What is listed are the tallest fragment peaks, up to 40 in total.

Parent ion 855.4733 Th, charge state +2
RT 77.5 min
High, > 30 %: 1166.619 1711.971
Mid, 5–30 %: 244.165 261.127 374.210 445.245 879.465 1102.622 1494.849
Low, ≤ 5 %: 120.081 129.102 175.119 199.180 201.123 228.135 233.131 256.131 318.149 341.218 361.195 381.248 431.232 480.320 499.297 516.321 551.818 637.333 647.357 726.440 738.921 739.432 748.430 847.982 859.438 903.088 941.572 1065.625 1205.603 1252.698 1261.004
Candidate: M(ox)LLAVPPIPITEM(ox)PR 90%
Modified residues: oxidation on M1 and oxidation on M13
Calculated mass: 1708.9256 Da
Error: +3.8 ppm
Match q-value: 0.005
Neutral mass: 1708.932 Da
Residues the ladder does not order: M1-L2, P6-I8, P9-P14
Peak identities: 175.12 is y1; 859.44 is y7; 1166.62 is y10; 261.13 is b2; 374.21 is b3; 445.25 is b4; 1102.62 is y10-CH4SO; 381.25 is b4-CH4SO; 480.32 is b5-CH4SO; 233.13 is a2

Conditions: The biological material was derived from Drosophila melanogaster. Sample conditions: strain: w1118; material: sperm from seminal vesicles; time: 7 days old; medium: cornmeal medium. Peptides were generated by digestion with trypsin. The instrument used was Q Exactive.